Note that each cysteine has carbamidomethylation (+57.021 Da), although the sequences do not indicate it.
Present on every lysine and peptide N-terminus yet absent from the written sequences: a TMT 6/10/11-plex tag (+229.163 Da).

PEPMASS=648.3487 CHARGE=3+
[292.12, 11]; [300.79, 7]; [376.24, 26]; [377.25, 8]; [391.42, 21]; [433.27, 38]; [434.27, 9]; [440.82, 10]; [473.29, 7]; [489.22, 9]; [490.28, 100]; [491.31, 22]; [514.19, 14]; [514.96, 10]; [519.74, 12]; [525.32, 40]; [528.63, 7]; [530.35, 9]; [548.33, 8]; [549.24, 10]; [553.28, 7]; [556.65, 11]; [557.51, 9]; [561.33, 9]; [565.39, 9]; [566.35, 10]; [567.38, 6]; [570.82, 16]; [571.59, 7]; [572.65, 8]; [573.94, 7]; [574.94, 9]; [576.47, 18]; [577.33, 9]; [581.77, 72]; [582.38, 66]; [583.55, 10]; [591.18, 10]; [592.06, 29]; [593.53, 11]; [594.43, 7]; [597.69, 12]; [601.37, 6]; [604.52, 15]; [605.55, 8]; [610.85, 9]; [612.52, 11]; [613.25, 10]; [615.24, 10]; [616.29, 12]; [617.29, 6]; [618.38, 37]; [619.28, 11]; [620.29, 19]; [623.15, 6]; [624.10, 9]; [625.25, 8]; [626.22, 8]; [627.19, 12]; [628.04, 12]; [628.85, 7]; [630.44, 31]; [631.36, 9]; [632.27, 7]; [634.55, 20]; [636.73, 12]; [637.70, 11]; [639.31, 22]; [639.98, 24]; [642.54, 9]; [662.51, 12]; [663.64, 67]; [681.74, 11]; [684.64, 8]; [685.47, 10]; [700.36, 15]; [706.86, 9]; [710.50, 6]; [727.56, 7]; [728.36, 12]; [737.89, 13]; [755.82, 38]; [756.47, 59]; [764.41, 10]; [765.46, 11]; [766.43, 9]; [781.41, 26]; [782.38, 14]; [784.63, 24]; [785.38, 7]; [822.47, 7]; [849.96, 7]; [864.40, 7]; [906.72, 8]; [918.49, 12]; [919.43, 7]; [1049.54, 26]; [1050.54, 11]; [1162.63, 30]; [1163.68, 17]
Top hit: MSEILDMIYQGGK 0.99
PTMs: only the fixed ones | Chemical formula: C80[13C]8H145N17[15N]2O25S2 | Calculated mass: 1942.0310 Da | Share of listed intensity explained: 44% | Bonds covered: 8 of 12 | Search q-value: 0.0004 | Protein: Sulfotransferase 1A1 (Sult1a1, P17988) | Taxon: Rattus norvegicus | Specificity: one end was not made by the enzyme | Order taken from the database: M1-L5
Fragment ions:
376.24  y_1
377.25  y_1 iso1
433.27  y_2
434.27  y_2 iso1
473.29  y_3-NH3
490.28  y_3
491.31  y_3 iso1
525.32  b_7^2+
549.24  a_3
570.82  y_8^2+
581.77  b_8^2+
601.37  y_4-NH3
618.38  y_4
619.28  y_4 iso1
642.54  parent-H2O^3+
663.64  b_9^2+
727.56  b_10^2+
755.82  b_11^2+
764.41  y_5-NH3
781.41  y_5
782.38  y_5 iso1
784.63  b_12^2+
918.49  b_6
919.43  b_6 iso1
1049.54  b_7
1050.54  b_7 iso1
1162.63  b_8
1163.68  b_8 iso1

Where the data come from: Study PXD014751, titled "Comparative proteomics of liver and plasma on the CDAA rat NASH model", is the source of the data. Species: Rattus norvegicus. Experimental condition: strain: Han Wistar (RjHan:WI); time: 12 weeks on diet; diet: CDAA and CSAA animals mixed in one TMT plex. Digested with trypsin. Run on Orbitrap Fusion Lumos, fragmented with CID. Fragment tolerance: 0.5 m/z.